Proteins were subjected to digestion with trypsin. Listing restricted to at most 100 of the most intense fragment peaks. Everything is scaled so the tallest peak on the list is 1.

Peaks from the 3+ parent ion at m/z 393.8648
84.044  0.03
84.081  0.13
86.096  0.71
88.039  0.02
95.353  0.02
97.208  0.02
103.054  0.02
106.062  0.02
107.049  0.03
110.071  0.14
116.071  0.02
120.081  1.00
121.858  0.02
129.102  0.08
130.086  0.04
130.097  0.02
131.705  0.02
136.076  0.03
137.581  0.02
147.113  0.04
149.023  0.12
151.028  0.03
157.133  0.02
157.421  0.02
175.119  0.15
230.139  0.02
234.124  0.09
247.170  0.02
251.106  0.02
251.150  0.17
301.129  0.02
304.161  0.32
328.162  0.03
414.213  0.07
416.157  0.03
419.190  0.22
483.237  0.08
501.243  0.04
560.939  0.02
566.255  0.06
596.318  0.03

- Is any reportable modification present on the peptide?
  Modifications to report: none.

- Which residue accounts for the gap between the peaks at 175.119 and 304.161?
  The gap comes to 129.042. The residue that fits is glutamate (E), residue mass 129.043.

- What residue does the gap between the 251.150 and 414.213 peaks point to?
  The residue mass of tyrosine (Y) is 163.063, which matches the gap of 163.063.

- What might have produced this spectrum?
  LHYSLFDER (near certain)

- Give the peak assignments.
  {"immonium F": 120.081, "immonium L/I": 86.096, "y2": 304.161, "y3": 419.190, "b2": 251.150, "y1": 175.119, "immonium H": 110.071, "b4-H2O": 483.237, "b3": 414.213, "y4": 566.255, "b4": 501.243, "immonium Y": 136.076, "b5-H2O": 596.318, "immonium E-H2O": 84.044, "int(HY)": 301.129, "immonium D": 88.039}

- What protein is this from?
  site-specific DNA-methyltransferase (adenine-specific) (BB406_06465, A0AAE5U879, Helicobacter pylori), residues 104 to 112; it is shared, with other genes numbering 30.

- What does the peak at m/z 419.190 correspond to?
  That's y3 at m/z 419.190, in other words the last 3 residues (DER), charge 1+.

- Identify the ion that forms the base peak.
  Ion immonium F is the peak at m/z 120.081: the immonium ion of phenylalanine.

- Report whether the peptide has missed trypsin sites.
  No missed sites.